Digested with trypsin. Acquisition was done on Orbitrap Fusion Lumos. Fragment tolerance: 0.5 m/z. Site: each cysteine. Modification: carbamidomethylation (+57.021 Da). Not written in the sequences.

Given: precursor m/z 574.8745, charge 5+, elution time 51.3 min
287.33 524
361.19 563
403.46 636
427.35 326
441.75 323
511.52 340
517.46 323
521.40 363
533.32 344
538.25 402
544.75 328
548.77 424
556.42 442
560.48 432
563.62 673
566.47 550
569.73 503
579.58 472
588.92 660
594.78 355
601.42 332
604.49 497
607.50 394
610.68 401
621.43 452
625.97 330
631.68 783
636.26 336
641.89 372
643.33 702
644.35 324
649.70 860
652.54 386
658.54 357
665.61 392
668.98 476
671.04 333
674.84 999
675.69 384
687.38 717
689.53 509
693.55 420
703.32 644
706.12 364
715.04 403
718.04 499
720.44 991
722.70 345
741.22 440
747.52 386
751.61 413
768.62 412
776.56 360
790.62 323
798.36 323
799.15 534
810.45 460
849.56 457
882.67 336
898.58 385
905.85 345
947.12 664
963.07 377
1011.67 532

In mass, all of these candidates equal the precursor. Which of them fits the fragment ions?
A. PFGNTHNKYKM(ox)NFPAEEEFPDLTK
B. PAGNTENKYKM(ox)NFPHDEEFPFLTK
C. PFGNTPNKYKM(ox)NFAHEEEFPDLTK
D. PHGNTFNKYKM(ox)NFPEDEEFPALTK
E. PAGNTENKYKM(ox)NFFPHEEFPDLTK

A. In terms of matched b and y ions, the counts are 18 for A, 8 for B, 15 for C, 9 for D and 14 for E.

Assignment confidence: firm, 99%
Assignments: 361.19 [y3], 720.44 [y6], 849.56 [y7], 798.36 [b13^2], 882.67 [b15^2], 947.12 [b16^2], 1011.67 [b17^2]